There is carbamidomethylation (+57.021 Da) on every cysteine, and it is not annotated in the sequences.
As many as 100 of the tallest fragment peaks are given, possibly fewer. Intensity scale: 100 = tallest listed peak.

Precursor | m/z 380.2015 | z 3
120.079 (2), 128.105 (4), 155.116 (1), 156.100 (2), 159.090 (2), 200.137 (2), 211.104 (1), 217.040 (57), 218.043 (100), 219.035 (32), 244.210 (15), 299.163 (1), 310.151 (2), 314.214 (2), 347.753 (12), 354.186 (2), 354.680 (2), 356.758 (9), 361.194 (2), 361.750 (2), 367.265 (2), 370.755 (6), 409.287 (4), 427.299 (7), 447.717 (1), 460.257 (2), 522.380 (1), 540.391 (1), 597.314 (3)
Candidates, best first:
* NLWQHVWR	90%
Molecular formula: C54H75N17O11
Calculated monoisotopic mass: 1137.5832 Da
Mass error: -0.5 ppm
Explained intensity: 6%
Backbone bonds with an ion: 2 of 7
Measured neutral mass: 1137.583 Da
Order not shown by the fragments: N1-Q4, H5-V6, W7-R8
Annotated peaks: [(361.194, "y2"), (597.314, "y4"), (299.163, "y4²⁺"), (354.680, "y5-NH3²⁺"), (447.717, "y6-NH3²⁺"), (211.104, "b2-NH3"), (200.137, "a2"), (159.090, "Imm-W")]

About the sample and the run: The biological source of the sample is Arabidopsis thaliana. Enzyme used for proteolysis: trypsin. Recorded with HCD fragmentation (instrument: Orbitrap Exploris 480).